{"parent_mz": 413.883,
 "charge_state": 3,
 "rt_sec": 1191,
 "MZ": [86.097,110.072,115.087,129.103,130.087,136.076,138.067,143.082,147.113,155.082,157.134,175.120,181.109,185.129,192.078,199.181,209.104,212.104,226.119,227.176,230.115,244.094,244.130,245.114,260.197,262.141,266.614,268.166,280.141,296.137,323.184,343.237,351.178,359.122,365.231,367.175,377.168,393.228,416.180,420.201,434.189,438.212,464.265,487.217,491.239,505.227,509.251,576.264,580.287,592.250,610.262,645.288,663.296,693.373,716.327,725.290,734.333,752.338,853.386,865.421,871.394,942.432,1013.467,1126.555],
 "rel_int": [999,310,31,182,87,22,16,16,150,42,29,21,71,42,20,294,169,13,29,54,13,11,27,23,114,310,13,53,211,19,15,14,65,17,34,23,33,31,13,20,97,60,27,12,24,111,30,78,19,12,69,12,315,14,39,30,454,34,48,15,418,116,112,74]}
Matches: {"LLAAHASAAGDDK": "99%"}
Explained intensity: 87% | Backbone bonds with an ion: 12 of 12 | From protein: 2-C-methyl-D-erythritol 4-phosphate cytidylyltransferase (FUT82_12315, A0A0B7GS23) | Precursor neutral mass: 1238.627 Da
Fragment assignments:
86.097 Imm-L/I
110.072 Imm-H
115.087 internal-AA-CO
129.103 y1-H2O
130.087 y1-NH3
143.082 internal-AA
147.113 y1
157.134 internal-LA-CO
181.109 internal-AH-CO
185.129 internal-LA
199.181 a2
209.104 internal-AH
212.104 internal-ASA-H2O
227.176 b2
230.115 internal-ASA
244.094 internal-AGD
244.130 y2-H2O
245.114 y2-NH3
262.141 y2
280.141 internal-AAH
296.137 internal-HAS
351.178 internal-AAHA
359.122 internal-AGDD
367.175 internal-AHAS
377.168 y3
393.228 internal-LAAH
416.180 y4-H2O
434.189 y4
487.217 y5-H2O
505.227 y5
576.264 y6
645.288 y7-H2O
663.296 y7
716.327 y8-H2O
734.333 y8
853.386 y9-H2O
871.394 y9
942.432 y10
1013.467 y11
1126.555 y12

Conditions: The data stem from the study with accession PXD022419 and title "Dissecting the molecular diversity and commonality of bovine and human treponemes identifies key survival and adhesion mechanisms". Peptides were generated by digestion with trypsin. The instrument used was Q Exactive.